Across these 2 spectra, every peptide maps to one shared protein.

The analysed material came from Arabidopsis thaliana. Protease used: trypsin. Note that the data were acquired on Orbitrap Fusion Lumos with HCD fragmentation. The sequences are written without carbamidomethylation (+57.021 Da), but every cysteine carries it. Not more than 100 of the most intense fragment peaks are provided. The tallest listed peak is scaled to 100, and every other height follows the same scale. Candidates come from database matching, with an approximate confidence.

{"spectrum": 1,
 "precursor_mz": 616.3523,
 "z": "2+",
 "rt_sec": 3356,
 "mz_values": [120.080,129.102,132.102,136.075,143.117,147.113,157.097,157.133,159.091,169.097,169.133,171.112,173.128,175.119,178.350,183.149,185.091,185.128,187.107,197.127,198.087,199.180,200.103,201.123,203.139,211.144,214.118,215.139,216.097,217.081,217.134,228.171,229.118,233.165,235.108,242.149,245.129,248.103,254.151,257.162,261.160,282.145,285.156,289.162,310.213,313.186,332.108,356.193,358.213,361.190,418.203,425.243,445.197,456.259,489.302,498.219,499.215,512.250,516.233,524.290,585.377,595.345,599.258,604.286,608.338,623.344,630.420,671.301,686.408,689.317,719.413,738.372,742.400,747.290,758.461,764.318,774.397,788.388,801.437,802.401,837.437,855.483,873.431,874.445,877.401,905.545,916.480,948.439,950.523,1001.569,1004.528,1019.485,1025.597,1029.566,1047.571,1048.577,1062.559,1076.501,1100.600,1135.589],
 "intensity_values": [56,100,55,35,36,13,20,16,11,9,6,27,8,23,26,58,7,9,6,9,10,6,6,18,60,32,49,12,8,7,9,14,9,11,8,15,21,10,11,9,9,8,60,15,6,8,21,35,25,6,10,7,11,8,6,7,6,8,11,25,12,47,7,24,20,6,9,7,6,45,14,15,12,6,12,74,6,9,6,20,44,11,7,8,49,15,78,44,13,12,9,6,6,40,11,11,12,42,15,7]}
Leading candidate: KVPFISEDIAL [near certain, 99%]
Interpreted peaks: [(132.102, "y1"), (203.139, "y2"), (1004.528, "y9"), (228.171, "b2"), (585.377, "b5"), (801.437, "b7"), (916.480, "b8"), (1029.566, "b9"), (1100.600, "b10"), (185.128, "y2-H2O"), (742.400, "y7-H2O"), (211.144, "b2-NH3"), (1001.569, "a9"), (120.080, "immonium F")]

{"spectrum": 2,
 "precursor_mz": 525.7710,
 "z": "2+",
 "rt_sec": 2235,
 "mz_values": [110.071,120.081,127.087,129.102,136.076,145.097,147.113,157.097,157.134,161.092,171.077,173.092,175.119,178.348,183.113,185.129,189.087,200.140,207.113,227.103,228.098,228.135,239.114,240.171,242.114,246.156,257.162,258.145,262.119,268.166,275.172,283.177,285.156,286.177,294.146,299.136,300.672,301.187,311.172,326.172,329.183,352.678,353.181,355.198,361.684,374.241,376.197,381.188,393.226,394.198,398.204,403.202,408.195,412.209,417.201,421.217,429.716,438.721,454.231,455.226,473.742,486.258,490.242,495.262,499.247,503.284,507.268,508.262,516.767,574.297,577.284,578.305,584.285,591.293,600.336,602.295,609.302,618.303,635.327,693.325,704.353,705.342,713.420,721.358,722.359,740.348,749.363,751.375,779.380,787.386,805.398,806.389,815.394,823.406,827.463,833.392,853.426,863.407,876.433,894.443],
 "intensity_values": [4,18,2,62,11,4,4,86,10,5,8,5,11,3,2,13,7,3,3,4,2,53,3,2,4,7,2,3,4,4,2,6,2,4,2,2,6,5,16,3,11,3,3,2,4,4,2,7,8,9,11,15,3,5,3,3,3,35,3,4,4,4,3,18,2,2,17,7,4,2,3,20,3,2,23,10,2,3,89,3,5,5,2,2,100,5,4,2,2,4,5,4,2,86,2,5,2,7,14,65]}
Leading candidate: (+43.01)-LATSGANFAR [very likely, 90%]
Interpreted peaks: [(175.119, "y1"), (246.156, "y2"), (393.226, "y3"), (507.268, "y4"), (578.305, "y5"), (635.327, "y6"), (722.359, "y7"), (361.684, "y7²⁺"), (823.406, "y8"), (412.209, "y8²⁺"), (894.443, "y9"), (157.097, "b1"), (228.135, "b2"), (329.183, "b3"), (376.197, "y3-NH3"), (490.242, "y4-NH3"), (618.303, "y6-NH3"), (704.353, "y7-H2O"), (352.678, "y7-H2O²⁺"), (403.202, "y8-H2O²⁺"), (438.721, "y9-H2O²⁺"), (311.172, "b3-H2O"), (398.204, "b4-H2O"), (455.226, "b5-H2O"), (129.102, "a1"), (200.140, "a2"), (301.187, "a3"), (516.767, "prec-H2O²⁺"), (145.097, "internal-AT-CO"), (161.092, "internal-TS-CO"), (171.077, "internal-TS-H2O"), (173.092, "internal-AT"), (189.087, "internal-TS"), (262.119, "internal-NF"), (120.081, "immonium F")]

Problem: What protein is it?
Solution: Photosystem I reaction center subunit N, chloroplastic (PSAN, P49107).

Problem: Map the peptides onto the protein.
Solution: LATSGANFAR (108-117), KVPFISEDIAL (143-153).

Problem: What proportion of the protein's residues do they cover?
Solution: Covered residues: 21/171 (12%).